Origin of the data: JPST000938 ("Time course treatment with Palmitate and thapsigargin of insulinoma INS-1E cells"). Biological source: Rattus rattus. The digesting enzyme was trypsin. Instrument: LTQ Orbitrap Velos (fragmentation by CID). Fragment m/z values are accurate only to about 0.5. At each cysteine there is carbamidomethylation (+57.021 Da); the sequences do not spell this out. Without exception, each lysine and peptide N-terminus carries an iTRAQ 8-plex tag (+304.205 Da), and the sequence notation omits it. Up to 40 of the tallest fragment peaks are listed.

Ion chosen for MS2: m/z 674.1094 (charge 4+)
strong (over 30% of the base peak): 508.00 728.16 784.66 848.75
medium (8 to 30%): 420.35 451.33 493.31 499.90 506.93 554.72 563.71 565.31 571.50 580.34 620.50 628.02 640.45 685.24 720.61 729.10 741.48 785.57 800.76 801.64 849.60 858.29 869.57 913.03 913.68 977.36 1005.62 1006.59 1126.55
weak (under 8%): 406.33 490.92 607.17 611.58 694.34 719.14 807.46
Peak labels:
y3+ 451.33
y4+ 580.34
y5++ 506.93
y6++ 571.50
y7++ 628.02
y9++ 728.16
y10++ 784.66
y11++ 848.75
y12++ 913.03
y13++ 977.36
b1+ 406.33
b2+ 493.31
b3+ 640.45
b4+ 741.48
b5+ 869.57
b7+ 1126.55
b8++ 620.50
b9++ 685.24
b10++ 720.61
y9-H2O++ 719.14
b8-H2O++ 611.58
Proposed peptides:
- TSFTQEQIEALEKEFER | 0.99
Modifications: only the fixed ones
Chemical formula: C105[13C]14H189N29[15N]2O39
Precursor error: -3.1 ppm
Explained intensity: 62%
Protein: Paired box protein Pax-6 (Pax6, P63016)
Observed mass: 2692.408 Da
Order not shown by the fragments: F15-R17